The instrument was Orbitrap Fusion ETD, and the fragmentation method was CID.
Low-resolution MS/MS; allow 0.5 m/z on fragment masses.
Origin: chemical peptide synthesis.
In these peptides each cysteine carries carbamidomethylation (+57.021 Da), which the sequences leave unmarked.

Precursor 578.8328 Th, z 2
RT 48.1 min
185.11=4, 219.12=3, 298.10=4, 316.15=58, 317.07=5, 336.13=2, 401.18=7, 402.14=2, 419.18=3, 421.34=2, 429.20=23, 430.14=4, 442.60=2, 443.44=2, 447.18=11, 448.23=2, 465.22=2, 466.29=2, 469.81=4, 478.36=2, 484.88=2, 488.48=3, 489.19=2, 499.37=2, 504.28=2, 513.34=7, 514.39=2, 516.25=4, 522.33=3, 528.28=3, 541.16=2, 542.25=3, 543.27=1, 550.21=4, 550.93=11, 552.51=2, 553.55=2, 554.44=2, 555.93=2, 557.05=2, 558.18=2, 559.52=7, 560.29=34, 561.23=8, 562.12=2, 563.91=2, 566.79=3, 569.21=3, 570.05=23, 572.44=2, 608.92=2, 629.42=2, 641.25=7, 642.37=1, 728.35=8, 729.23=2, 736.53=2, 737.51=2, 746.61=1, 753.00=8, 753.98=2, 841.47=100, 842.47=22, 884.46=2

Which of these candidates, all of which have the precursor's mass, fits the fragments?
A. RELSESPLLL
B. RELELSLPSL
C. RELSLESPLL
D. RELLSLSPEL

Chosen: B (RELELSLPSL). The b and y ions that match come to 2 for A, 12 for B, 4 for C and 2 for D.

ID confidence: almost certain, 98%
Peak identities: b7 (841.47), y3 (316.15), prec-H2O 2+ (570.05), y4 (429.20), b7 isotope (842.47), b6 (728.35), b5 (641.25), y4 isotope (430.14), y5 (516.25), y3-H2O (298.10), b4 (528.28), y2 (219.12), b6 isotope (729.23), b5 isotope (642.37)